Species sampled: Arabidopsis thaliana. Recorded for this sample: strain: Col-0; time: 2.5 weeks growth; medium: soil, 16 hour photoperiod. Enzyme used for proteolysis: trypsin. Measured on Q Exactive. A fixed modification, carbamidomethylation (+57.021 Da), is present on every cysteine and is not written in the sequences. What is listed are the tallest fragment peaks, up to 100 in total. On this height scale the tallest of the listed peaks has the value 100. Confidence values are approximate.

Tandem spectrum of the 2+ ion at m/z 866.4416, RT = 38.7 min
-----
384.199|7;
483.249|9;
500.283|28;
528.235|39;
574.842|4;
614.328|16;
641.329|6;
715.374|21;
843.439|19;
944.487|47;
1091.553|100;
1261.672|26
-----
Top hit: NDGAIVAFNPETEKAR
Probability: 60%
Observed mass: 1730.869 Da
Assigned peaks: 641.329: b7, 715.374: y6-H2O, 944.487: y8, 1091.553: y9, 1261.672: y11